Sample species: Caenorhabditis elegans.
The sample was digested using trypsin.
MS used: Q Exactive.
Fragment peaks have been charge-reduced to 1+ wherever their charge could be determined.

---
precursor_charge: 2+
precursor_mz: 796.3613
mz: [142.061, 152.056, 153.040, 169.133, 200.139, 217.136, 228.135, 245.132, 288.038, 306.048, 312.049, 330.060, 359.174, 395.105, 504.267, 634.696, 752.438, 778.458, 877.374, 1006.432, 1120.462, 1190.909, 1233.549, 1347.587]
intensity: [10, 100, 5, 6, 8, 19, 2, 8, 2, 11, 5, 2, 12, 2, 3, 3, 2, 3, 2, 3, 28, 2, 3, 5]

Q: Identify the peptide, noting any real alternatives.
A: IMNINEDEEDEIK
ID confidence: 99%

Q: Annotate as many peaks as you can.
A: 217.14: a2 | 245.13: b2 | 359.17: b3 | 504.27: y4 | 877.37: y7 | 1120.46: y9 | 1233.55: y10 | 1347.59: y11

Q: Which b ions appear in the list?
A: b2 and b3.

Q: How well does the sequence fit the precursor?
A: Calculated m/z 796.3614 implies an error of -0.2 ppm.

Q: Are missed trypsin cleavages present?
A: There are none.